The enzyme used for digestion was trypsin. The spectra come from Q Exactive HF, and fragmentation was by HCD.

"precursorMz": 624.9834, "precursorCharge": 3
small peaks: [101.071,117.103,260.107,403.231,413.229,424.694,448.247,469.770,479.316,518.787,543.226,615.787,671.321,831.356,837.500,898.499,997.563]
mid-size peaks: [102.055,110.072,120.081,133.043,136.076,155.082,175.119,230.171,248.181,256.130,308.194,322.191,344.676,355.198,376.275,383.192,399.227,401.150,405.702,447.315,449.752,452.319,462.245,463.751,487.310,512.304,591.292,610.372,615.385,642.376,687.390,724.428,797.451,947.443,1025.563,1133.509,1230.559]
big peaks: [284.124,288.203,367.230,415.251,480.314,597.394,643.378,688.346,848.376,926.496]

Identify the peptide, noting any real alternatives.
[TMT6plex]-HLYPGEVC[Carbamidomethyl]PGMDIR - high, 99%

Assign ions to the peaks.
102.055 Imm-E; 110.072 Imm-H; 133.043 Imm-C(cam); 136.076 Imm-Y; 155.082 internal-PG; 175.119 y1; 230.171 tag ion; 260.107 internal-VC[Carbamidomethyl]; 284.124 internal-PGE; 288.203 y2; 322.191 b3^2; 344.676 y6^2; 367.230 b1; 383.192 internal-PGEV; 399.227 b5^2; 401.150 internal-PGMD; 403.231 y3; 424.694 y7^2; 452.319 a2; 463.751 b6^2; 480.314 b2; 543.226 internal-PGEVC[Carbamidomethyl]; 591.292 y5; 615.385 a3; 615.787 y11^2; 643.378 b3; 671.321 y6-NH3; 688.346 y6; 797.451 b5; 831.356 y7-NH3; 848.376 y7; 898.499 a6; 926.496 b6; 947.443 y8; 997.563 a7; 1025.563 b7; 1133.509 y10; 1230.559 y11

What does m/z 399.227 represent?
m/z 399.227 is due to b5^2, that is, the first 5 residues (HLYPG), charge 2+.

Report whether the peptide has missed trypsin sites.
No missed cleavages.

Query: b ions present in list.
b1, b2, b3, b5, b6 and b7.

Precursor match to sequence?
The calculated m/z is 624.9814, so the error is +3.1 ppm.